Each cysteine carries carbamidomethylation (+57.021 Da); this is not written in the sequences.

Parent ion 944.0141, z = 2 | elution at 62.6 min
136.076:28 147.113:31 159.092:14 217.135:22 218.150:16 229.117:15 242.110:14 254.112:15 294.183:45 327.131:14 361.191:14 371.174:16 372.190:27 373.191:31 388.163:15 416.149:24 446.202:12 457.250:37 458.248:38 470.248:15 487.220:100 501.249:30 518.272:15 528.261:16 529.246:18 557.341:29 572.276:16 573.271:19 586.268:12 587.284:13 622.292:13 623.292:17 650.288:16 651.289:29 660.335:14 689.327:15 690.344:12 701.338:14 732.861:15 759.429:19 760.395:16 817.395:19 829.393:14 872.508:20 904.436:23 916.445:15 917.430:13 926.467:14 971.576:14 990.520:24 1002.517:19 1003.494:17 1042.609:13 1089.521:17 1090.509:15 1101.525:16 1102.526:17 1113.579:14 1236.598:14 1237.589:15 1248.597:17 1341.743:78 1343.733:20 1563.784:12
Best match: GIGNGFPMAAVITTPEIAK
How sure: probable
Modified residues: none
Error: +8.7 ppm
Protein: Alanine--glyoxylate aminotransferase 2, mitochondrial (AGXT2, Q9BYV1)
Residues: 351-369
Precursor neutral mass: 1886.014 Da
Order taken from the database: G1-F6, P7-A9, T13-I17
What each peak is:
* 147.113 = y1
* 218.150 = y2
* 528.261 = b6-H2O
* 529.246 = b6-NH3
* 759.429 = y7
* 872.508 = y8
* 916.445 = b10
* 971.576 = y9
* 1042.609 = y10
* 1341.743 = y13

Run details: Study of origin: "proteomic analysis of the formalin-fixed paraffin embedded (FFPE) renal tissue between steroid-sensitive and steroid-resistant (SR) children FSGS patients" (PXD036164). The sample comes from Homo sapiens. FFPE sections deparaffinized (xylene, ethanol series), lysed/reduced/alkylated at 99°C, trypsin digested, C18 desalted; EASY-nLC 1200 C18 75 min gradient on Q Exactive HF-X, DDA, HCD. Experimental condition: material: kidney biopsy, formalin-fixed paraffin-embedded; clinical group: focal segmental glomerulosclerosis (children). Cleaved with trypsin. Peptides were fragmented with HCD.